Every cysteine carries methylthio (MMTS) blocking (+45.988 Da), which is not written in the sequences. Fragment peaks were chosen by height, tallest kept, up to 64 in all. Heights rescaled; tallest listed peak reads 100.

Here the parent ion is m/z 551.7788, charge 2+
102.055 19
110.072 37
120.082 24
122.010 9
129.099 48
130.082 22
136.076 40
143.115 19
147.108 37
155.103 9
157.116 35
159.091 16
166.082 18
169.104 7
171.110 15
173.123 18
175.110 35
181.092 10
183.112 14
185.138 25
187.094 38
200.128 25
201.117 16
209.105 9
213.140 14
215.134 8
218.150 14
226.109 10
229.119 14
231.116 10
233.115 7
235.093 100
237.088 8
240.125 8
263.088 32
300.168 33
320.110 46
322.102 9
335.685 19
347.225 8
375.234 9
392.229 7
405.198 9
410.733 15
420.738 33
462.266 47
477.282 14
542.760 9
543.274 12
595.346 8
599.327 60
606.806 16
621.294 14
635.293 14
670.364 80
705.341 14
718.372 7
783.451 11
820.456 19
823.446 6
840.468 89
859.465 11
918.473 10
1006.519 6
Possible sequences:
1. CLGLAHSLSR	0.99
Mods: only the fixed ones
Protein: Nucleolar protein 58 (NOP58, A0A8V1A6A3)
Protein's organism: Gallus gallus
Termini: one end was not made by the enzyme
Explained peaks:
110.072: H immonium
122.010: a1
209.105: internal-AH
235.093: a2
263.088: b2
300.168: y5(2+)
320.110: b3
335.685: y6(2+)
375.234: y3
392.229: y7(2+)
420.738: y8(2+)
462.266: y4
477.282: y9(2+)
599.327: y5
670.364: y6
783.451: y7
823.446: y8-17
840.468: y8

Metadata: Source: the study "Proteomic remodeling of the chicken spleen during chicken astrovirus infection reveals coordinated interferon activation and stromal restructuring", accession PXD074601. Sample species: Gallus gallus. Conditions of this sample: strain: specific-pathogen-free White Leghorn; material: spleen; time: 4 days post-infection. Protease for the digest: trypsin. Tandem mass spectra were obtained on Q Exactive.